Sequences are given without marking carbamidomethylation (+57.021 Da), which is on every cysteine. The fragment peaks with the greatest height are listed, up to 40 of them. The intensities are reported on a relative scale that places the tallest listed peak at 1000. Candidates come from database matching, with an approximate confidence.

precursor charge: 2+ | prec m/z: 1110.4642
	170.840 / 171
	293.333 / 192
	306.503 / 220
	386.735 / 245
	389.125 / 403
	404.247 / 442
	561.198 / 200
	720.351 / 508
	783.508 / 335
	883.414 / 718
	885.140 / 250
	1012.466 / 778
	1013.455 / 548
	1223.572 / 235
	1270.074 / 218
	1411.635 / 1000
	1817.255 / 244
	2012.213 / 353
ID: YSDGEEQGDQVEYNSDGSIK
Conf.: 90%
Modifications: none
Monoisotopic mass: 2218.9138 Da
Intensity explained: 49%
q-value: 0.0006
Protein's organism: Flavobacterium johnsoniae
Order taken from the database: Y1-Q7, G8-V11, N14-D16, G17-K20
Fragment matches:
404.247: y_4
720.351: y_7
883.414: y_8
1012.466: y_9
1411.635: y_13

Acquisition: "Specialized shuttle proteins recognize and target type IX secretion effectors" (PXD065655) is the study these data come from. The sample comes from Flavobacterium johnsoniae. Cells cross-linked with DSSO, lysed in DDM, anti-GFP agarose pull-down, short SDS-PAGE stacking, in-gel trypsin digest; nanoLC C18 50 cm, Q Exactive Plus, data-dependent top-10 HCD, label-free quantification. The sample: strain: CJ1827 (streptomycin-resistant derivative of ATCC 17061); material: cell lysate; medium: Casitone Yeast Extract (CYE); extract: anti-GFP co-immunoprecipitation after DSSO cross-linking. The digest was prepared with trypsin. Which instrument? Q Exactive Plus. Fragment peaks have been charge-reduced to 1+ wherever their charge could be determined.